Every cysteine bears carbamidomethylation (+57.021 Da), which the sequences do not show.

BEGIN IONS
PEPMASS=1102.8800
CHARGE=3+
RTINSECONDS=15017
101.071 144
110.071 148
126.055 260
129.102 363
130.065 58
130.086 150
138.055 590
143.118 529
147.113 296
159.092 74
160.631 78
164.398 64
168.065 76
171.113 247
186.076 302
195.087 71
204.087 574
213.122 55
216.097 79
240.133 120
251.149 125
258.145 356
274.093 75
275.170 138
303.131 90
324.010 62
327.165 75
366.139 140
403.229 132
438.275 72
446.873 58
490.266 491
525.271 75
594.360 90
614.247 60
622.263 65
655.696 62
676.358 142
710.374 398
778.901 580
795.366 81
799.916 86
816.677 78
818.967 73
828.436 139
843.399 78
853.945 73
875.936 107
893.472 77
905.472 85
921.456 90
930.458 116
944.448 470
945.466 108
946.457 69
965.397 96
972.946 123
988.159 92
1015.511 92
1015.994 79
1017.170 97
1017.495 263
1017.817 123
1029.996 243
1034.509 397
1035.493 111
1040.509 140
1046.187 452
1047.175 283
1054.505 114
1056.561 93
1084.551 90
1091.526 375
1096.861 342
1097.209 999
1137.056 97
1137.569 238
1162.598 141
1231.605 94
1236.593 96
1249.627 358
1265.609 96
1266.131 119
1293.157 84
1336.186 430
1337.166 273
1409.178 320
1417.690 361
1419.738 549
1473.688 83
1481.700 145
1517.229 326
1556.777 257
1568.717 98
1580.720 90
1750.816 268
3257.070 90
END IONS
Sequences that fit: {"GISSQYSNTEERLWVHGLSKEQTSVSGAQK": "near certain, 99%"}
PTMs: none
Chemical formula: C141H224N42O50
Calculated mass: 3305.6276 Da
Error: -2.9 ppm
Explained intensity: 57%
Source protein: Semenogelin-1 (SEMG1, P04279)
Residues: 154-183
Precursor neutral mass: 3305.618 Da
Peak identities:
Q immonium: 101.07
H immonium: 110.07
y1-H2O: 129.10
y1-NH3: 130.09
a2: 143.12
y1: 147.11
W immonium: 159.09
b2: 171.11
int. HG: 195.09
int. SQ: 216.10
b3-H2O: 240.13
b3: 258.15
y2: 275.17
int. SSQ: 303.13
b4-H2O: 327.17
y4: 403.23
y5: 490.27
y7: 676.36
y14²⁺: 710.37
y15²⁺: 778.90
y16²⁺: 828.44
b15²⁺: 875.94
y9: 905.47
b16²⁺: 944.45
b17²⁺: 972.95
y27³⁺: 1017.17
y10-NH3: 1017.50
y10: 1034.51
parent-H2O³⁺: 1096.86
parent-NH3³⁺: 1097.21
b20²⁺: 1137.06
y11: 1162.60
y12-H2O: 1231.61
y12: 1249.63
b22²⁺: 1265.61
y24²⁺: 1336.19
b25²⁺: 1409.18
y25²⁺: 1417.69
y14: 1419.74
y15: 1556.78
b15: 1750.82

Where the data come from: Sample organism: Homo sapiens. The sample: material: ejaculated spermatozoa. Proteins were subjected to digestion with trypsin. Tandem mass spectra were obtained by HCD.